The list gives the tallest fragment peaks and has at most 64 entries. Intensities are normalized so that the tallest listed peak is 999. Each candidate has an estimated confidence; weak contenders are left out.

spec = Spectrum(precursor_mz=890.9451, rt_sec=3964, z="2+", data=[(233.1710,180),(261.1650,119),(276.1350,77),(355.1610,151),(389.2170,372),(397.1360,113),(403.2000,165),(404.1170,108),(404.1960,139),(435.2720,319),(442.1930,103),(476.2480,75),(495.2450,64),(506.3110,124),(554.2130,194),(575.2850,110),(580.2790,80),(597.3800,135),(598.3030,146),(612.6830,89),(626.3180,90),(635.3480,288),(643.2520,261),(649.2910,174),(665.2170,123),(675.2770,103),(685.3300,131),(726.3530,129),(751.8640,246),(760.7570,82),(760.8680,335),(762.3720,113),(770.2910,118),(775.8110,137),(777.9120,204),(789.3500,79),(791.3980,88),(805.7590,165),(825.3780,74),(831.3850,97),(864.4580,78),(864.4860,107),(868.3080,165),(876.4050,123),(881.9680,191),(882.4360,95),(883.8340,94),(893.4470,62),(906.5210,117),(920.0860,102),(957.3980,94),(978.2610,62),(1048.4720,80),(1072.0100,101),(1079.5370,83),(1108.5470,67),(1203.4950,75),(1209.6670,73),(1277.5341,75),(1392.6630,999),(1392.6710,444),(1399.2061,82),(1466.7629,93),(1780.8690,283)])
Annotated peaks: y12+ at 1392.6630; b3+ at 389.2170; y13++ at 760.8680; y3+ at 435.2720; y5+ at 635.3480; p+ at 1780.8690; y13-H2O++ at 751.8640; internal QPE at 355.1610; b6-NH3+ at 685.3300; y4+ at 506.3110; y10-NH3++ at 575.2850; internal QPES at 442.1930; b7+ at 831.3850; p-NH3++ at 882.4360; y9+ at 1079.5370; y14-H2O++ at 825.3780
Assignment: LFQPESESEVEAFLR
Estimated confidence: firm
Other candidates: none close
Modifications: none | Formula: C80H121N19O27 | Calculated mass: 1779.8679 Da | Cleavages seen: 7 of 14 | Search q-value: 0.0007 | Protein match: FAD-binding PCMH-type domain-containing protein (CHLRE_13g567100v5, A0A2K3CZE1) | Location: 132-146

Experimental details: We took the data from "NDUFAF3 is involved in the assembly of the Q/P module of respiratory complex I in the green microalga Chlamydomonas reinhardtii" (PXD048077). Sample species: Chlamydomonas reinhardtii. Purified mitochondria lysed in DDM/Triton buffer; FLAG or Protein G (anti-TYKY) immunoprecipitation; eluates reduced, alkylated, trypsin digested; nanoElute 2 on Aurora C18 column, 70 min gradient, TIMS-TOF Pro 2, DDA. Sample details: material: purified mitochondria; extract: immunoprecipitation eluate. Peptides were generated by digestion with trypsin. Measured on Q Exactive.